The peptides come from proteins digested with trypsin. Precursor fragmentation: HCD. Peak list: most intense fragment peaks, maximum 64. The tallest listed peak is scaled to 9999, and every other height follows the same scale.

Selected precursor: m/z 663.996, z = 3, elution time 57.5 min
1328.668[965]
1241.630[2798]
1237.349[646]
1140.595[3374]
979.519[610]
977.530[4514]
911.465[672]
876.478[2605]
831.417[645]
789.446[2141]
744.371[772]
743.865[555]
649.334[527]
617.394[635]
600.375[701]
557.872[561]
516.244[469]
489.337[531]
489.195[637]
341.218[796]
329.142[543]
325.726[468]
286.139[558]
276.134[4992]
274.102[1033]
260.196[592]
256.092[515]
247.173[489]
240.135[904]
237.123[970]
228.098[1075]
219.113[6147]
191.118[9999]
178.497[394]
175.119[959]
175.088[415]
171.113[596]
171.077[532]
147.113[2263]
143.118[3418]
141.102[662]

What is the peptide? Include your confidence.
FAGIDGTSTYTSGDQKTIK
Match confidence: 99%

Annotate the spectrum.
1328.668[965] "y12"
1241.630[2798] "y11"
1237.349[646] "?"
1140.595[3374] "y10"
979.519[610] "?"
977.530[4514] "y9"
911.465[672] "?"
876.478[2605] "y8"
831.417[645] "?"
789.446[2141] "y7"
744.371[772] "y14++ M+1"
743.865[555] "y14++"
649.334[527] "?"
617.394[635] "y5"
600.375[701] "y5-NH3"
557.872[561] "?"
516.244[469] "?"
489.337[531] "y4"
489.195[637] "?"
341.218[796] "?"
329.142[543] "?"
325.726[468] "?"
286.139[558] "internal GID"
276.134[4992] "b3"
274.102[1033] "internal DGT"
260.196[592] "y2"
256.092[515] "internal DGT-H2O"
247.173[489] "?"
240.135[904] "?"
237.123[970] "?"
228.098[1075] "?"
219.113[6147] "b2"
191.118[9999] "a2"
178.497[394] "?"
175.119[959] "?"
175.088[415] "?"
171.113[596] "internal GI"
171.077[532] "?"
147.113[2263] "y1"
143.118[3418] "internal GI-CO"
141.102[662] "?"

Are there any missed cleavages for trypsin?
Yes, 1: after K16.

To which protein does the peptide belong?
Transforming growth factor beta (TGFB2, F6WJJ3), residues 278 to 296; it is shared, with other genes numbering 1.

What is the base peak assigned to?
m/z: 191.118 | Ion: a2 | Description: the first 2 residues (FA), charge 1+, minus CO

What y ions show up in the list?
y1, y2, y4, y5, y7, y8, y9, y10, y11, y12 and y14.